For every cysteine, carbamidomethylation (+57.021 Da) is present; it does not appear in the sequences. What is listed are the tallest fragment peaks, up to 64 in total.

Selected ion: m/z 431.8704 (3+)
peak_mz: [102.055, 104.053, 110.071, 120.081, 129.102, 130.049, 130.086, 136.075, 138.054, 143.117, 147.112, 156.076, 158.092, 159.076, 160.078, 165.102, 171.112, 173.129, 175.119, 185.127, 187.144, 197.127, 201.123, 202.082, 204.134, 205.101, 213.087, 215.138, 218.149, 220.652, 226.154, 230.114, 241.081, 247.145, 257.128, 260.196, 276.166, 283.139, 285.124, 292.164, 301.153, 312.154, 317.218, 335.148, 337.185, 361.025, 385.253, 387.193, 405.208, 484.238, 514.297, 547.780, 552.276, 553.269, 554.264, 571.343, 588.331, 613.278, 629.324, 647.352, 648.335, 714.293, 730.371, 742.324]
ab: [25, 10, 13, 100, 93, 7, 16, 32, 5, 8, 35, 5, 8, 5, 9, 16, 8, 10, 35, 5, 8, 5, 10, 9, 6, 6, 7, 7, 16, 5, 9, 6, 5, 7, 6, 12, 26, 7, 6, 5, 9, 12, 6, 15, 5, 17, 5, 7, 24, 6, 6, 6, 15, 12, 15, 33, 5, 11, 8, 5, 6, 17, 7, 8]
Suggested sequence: KPEEEEFETR (almost certain, 99%)
Monoisotopic mass: 1292.5885 Da; Explained intensity: 31%; Cleavages seen: 7 of 9; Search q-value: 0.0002; Measured neutral mass: 1292.589 Da
Peaks accounted for: immonium E (102.055), immonium F (120.081), y1-NH3 (158.092), y1 (175.119), b2 (226.154), y2 (276.166), b3-H2O (337.185), y3 (405.208), b4 (484.238), y4 (552.276), b5 (613.278), b6 (742.324)

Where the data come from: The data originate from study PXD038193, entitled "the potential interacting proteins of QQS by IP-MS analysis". Derived from Arabidopsis thaliana. Anthers at flower stages 12-15 were collected; proteins were immunoprecipitated via the FLAG or GFP tag and analysed by LC-MS/MS on an LTQ instrument. Protein cleavage by trypsin. Spectra were acquired by HCD fragmentation; the instrument was LTQ.